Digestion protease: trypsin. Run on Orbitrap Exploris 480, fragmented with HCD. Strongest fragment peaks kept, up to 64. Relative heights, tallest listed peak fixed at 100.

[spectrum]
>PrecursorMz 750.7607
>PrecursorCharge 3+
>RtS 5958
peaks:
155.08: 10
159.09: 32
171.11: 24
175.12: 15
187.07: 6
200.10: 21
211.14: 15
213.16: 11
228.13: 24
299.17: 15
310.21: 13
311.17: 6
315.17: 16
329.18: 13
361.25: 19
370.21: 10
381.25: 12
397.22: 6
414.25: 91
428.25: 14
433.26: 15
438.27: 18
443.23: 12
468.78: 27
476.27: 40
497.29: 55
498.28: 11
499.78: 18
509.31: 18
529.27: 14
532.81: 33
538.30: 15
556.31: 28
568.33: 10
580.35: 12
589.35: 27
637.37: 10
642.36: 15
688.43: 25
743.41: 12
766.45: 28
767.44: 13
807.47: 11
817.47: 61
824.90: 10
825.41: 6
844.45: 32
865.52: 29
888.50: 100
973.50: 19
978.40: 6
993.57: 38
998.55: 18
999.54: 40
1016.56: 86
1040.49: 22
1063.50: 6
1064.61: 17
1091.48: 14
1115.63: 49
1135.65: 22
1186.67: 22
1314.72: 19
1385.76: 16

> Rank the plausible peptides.
IGSAVGAPLVAGAAVQAEVIDTIK (99%)

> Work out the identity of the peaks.
- 171.11: b2
- 200.10: int(QA)
- 211.14: int(PL)
- 213.16: int(LV)
- 228.13: int(VQ)
- 299.17: int(AVQ)
- 310.21: int(PLV)
- 311.17: b4-H2O
- 315.17: int(GSAV)
- 329.18: b4
- 361.25: y3
- 370.21: int(AAVQ)
- 381.25: int(APLV)
- 428.25: b5
- 438.27: int(PLVAG)
- 476.27: y4
- 499.78: y9-H2O++
- 509.31: int(PLVAGA)
- 538.30: b7-H2O
- 556.31: b7
- 589.35: y5
- 688.43: y6
- 766.45: b9
- 817.47: y7
- 865.52: b10
- 888.50: y8
- 993.57: b12
- 998.55: y9-H2O
- 999.54: y9-NH3
- 1016.56: y9
- 1064.61: b13
- 1115.63: y10
- 1135.65: b14
- 1186.67: y11
- 1314.72: y13
- 1385.76: y14